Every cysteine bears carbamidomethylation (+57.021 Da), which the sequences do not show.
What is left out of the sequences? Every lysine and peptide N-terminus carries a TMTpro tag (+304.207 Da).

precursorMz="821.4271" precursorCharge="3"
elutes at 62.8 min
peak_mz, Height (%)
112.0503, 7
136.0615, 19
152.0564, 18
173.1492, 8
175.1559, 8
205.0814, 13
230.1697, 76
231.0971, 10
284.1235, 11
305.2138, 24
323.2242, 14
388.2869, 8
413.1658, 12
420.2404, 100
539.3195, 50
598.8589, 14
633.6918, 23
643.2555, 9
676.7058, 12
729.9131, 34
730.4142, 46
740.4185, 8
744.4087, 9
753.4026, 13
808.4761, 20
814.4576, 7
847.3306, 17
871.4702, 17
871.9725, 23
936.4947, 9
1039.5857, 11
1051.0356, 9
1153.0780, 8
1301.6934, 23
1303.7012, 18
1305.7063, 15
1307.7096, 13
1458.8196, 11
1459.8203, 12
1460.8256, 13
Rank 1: N[+0.9840]KESKDPADETEAD 55%
Observed mass: 2461.259 Da
Fragment matches: 205.0814 y2; 305.2138 whole tag; 420.2404 b1; 808.4761 b6++; 847.3306 y8

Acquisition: Organism of origin: Homo sapiens. Enzyme: trypsin. Instrument = Orbitrap Exploris 480; fragmentation = HCD.